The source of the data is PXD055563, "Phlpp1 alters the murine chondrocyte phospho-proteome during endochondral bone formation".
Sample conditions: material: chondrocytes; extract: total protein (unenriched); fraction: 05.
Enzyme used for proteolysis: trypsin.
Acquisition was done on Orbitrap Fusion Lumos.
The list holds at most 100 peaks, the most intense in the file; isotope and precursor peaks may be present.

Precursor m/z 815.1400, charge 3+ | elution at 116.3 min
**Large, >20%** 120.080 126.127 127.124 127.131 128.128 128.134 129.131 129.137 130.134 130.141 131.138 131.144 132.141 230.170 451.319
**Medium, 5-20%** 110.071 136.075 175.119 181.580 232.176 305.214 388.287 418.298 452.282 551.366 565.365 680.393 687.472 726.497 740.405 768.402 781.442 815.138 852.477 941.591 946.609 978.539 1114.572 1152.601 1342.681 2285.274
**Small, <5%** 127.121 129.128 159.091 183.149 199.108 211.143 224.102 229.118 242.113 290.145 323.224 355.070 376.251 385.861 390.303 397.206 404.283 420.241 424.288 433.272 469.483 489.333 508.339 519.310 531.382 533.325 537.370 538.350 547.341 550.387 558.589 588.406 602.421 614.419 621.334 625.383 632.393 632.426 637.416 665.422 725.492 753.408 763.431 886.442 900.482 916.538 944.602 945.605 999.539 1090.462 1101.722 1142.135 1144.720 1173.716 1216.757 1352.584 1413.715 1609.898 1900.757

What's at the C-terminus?
K, that is, lysine.

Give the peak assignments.
120.080 immonium F | 126.127 tag reporter | 127.121 tag reporter | 127.124 tag reporter | 127.131 tag reporter | 128.128 tag reporter | 128.134 tag reporter | 129.128 tag reporter | 129.131 tag reporter | 129.137 tag reporter | 130.134 tag reporter | 130.141 tag reporter | 131.138 tag reporter | 131.144 tag reporter | 132.141 tag reporter | 305.214 tag ion | 424.288 a1 | 451.319 y1 | 452.282 b1 | 537.370 a2 | 551.366 y4++ | 565.365 b2 | 665.422 y6++ | 680.393 b3 | 763.431 b4-H2O | 781.442 b4 | 815.138 precursor+++ | 852.477 b5 | 999.539 b6 | 1101.722 y4 | 1114.572 b7 | 1216.757 y5 | 1342.681 b9 | 1413.715 b10

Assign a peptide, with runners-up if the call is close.
1. (tmtpro)-FLDTAFDLDAFK(tmtpro)K(tmtpro) (prob. 0.99)
Another precursor seems to contribute: (tmtpro)-QMGFPLIYVEAEQVEDDR (3+, m/z 815.08): 175.119 y1 | 290.145 y2 | 621.334 b3 | 768.402 b4 | 978.539 b6 | 1090.462 y9